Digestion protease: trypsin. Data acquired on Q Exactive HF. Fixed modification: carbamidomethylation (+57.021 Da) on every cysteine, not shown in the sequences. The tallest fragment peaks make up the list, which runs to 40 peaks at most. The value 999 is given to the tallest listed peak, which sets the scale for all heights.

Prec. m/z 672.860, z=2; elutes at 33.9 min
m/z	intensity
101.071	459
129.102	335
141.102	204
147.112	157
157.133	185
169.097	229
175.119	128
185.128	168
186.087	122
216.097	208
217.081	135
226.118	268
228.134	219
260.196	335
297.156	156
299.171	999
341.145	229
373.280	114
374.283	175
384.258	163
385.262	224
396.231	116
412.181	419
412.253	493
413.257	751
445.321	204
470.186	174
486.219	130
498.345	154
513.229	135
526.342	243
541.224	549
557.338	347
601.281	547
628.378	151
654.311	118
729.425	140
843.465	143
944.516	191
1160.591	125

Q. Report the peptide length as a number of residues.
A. Number of residues: 13.

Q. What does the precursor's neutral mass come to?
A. 1343.705 Da [(m/z − 1.00728) × 2].

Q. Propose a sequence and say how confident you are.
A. ALSETNTAPSVVR
Assignment confidence: 0.99
Other contenders: n/a

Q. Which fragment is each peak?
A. 175.12 y(1) | 557.34 y(5) | 628.38 y(6) | 729.43 y(7) | 843.47 y(8) | 944.52 y(9) | 1160.59 y(11) | 185.13 b(2) | 157.13 a(2)

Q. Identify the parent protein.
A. CCR4-NOT transcription complex subunit 1 (A0A7M7LSC3), residues 1987 to 1999 (other genes whose proteins hold it: 2).

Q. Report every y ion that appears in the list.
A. y1, y5, y6, y7, y8, y9 and y11.